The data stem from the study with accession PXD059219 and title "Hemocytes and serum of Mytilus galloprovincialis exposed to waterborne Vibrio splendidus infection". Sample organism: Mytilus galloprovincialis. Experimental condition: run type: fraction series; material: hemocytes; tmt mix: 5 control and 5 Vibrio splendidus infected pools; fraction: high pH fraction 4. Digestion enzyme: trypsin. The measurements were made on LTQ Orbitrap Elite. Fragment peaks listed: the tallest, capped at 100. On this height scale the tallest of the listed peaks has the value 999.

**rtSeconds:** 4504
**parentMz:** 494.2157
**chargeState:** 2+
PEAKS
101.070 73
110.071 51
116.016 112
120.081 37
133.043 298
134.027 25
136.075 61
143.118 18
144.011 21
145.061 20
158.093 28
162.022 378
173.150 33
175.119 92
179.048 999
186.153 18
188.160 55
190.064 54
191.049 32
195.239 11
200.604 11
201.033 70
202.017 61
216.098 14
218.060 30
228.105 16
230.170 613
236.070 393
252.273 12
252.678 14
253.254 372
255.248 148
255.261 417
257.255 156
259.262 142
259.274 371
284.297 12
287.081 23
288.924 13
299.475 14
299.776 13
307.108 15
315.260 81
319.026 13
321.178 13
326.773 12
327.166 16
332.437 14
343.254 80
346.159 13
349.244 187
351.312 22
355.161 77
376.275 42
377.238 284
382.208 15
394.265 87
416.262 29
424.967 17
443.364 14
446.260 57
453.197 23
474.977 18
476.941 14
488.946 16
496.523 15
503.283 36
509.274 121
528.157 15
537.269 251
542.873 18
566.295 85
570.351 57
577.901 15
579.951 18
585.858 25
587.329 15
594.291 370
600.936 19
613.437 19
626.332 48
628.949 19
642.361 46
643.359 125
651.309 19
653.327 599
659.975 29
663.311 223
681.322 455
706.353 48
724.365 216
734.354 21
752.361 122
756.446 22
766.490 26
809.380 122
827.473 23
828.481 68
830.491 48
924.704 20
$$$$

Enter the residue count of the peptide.
It contains 7 residues.

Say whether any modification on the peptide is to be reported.
Reportable modification: yes; a TMT 6/10/11-plex tag on the N-terminus, carbamidomethylation on C2 and carbamidomethylation on C7.

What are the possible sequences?
* (+229.16)-FC(+57.02)GSAGC(+57.02), 98%

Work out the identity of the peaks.
y1 179.048
cleaved tag 230.170
a4 653.327
b4 681.322
y2 236.070
b3 594.291
C(cam) immonium 133.043
b1 377.238
b2 537.269
b4-H2O 663.311
a5 724.365
a1 349.244
b6 809.380
b5 752.361
a2 509.274
a3 566.295
F immonium 120.081
y2-H2O 218.060
b5-H2O 734.354
y3 307.108
internal-GSA 216.098

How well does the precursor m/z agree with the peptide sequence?
We calculate m/z 494.2149, so the error is +1.6 ppm.